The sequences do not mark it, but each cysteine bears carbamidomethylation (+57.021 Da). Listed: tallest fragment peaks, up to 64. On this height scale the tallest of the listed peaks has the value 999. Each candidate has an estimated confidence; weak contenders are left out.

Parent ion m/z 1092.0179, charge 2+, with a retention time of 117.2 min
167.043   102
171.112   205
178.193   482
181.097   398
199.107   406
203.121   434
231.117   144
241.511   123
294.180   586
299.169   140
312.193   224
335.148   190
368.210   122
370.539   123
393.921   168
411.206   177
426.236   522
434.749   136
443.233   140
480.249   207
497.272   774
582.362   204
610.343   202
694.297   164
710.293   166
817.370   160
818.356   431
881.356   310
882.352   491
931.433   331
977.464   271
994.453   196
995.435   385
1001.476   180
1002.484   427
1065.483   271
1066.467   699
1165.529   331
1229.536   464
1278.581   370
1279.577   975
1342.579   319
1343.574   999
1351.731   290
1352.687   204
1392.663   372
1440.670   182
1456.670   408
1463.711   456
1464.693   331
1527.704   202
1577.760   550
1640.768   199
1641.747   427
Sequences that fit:
#1 MVPTINAINYALGN[+0.9840]EM[+15.9949]VCR	confident, 98%
Chemical formula: C92H151N25O30S3; Mass error: -0.4 ppm; Backbone bonds with an ion: 11 of 18; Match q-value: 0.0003; From protein: RPE-retinal G protein-coupled receptor (RGR, P47804); Position in protein: 256-274; Measured neutral mass: 2182.021 Da; Order taken from the database: M1-V2, P3-I5, G13-N14, E15-V17, C18-R19
Peak labels: 203.121 -> a2, 231.117 -> b2, 294.180 -> PTI-H2O internal, 312.193 -> PTI internal, 335.148 -> y2, 411.206 -> b4-H2O, 426.236 -> PTIN internal, 497.272 -> PTINA internal, 710.293 -> y5, 818.356 -> y7-CH4SO, 882.352 -> y7, 931.433 -> y8-CH4SO, 995.435 -> y8, 1066.467 -> y9, 1229.536 -> y10, 1279.577 -> y11-CH4SO, 1343.574 -> y11, 1392.663 -> y12-CH4SO, 1456.670 -> y12, 1463.711 -> y13-CH4SO, 1527.704 -> y13, 1641.747 -> y14

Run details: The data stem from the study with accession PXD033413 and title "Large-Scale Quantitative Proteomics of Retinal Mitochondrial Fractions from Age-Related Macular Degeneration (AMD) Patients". Source organism: Homo sapiens. The proteins had been digested by trypsin. The data come from Orbitrap Fusion Lumos.